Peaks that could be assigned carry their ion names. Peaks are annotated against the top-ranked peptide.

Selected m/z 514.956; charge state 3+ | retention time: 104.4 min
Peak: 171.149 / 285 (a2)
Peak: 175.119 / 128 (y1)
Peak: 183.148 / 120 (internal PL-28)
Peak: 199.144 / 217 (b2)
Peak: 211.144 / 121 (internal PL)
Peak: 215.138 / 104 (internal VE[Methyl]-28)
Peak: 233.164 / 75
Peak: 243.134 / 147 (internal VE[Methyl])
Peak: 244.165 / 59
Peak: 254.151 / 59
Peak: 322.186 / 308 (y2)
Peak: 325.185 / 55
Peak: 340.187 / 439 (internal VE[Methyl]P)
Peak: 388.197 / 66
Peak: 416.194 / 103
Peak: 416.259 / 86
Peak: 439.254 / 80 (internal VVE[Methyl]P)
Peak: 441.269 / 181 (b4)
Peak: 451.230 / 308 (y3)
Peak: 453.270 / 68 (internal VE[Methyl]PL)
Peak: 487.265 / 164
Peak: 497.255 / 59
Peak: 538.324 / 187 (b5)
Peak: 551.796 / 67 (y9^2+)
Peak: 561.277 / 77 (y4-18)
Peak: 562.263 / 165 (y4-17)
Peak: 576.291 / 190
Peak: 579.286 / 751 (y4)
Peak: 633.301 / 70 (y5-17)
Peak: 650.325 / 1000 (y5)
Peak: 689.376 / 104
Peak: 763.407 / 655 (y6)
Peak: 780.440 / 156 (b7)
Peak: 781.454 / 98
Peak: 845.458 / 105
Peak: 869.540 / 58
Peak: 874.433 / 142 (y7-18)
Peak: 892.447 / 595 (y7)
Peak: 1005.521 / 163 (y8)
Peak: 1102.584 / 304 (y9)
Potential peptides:
#1 VVVE[Methyl]PLELAQEFR: 0.90
Calculated monoisotopic mass: 1541.8453 Da; Backbone bonds with an ion: 10 of 12; Protein: NADH dehydrogenase [ubiquinone] iron-sulfur protein 3, mitochondrial (g.18776, A0A1B6ERE2); Residues the ladder does not order: V3-E4

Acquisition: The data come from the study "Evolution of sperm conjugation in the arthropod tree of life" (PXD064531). Recorded for this sample: organism: Lepyronia quadrangularis; material: spermatostyles (pooled from several males); extract: SDS-PAGE gel slice, in-gel tryptic digest; fraction: gel slice 3. Peptides were produced with trypsin as the protease. What were the spectra measured on? Orbitrap Fusion Lumos.